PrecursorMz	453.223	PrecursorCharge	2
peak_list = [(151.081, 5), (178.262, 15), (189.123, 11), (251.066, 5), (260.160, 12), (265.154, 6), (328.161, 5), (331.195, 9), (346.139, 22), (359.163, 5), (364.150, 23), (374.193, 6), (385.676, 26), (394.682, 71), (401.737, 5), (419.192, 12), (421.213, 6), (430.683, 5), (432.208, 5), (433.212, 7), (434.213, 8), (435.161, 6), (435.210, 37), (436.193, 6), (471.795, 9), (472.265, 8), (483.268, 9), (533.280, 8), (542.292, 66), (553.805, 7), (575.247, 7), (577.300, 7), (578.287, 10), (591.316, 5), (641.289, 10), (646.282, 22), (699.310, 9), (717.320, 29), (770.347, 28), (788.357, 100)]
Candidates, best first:
* ESFPGGAAAV, probability 99%
Mods: none | Explained intensity: 52% | Cleavages seen: 5 of 9 | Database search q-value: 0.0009 | Measured neutral mass: 904.431 Da
Assigned peaks: y2 at 189.123, y3 at 260.160, y4 at 331.195, b3-H2O at 346.139, b3 at 364.150, y7 at 542.292, b6 at 575.247, b7 at 646.282, b8-H2O at 699.310, b8 at 717.320, b9-H2O at 770.347, b9 at 788.357

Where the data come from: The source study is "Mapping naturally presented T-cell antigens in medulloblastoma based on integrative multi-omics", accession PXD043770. This sample is of Homo sapiens origin. Digestion protocol: none (no protease). The spectra come from Orbitrap Fusion Lumos, and fragmentation was by CID.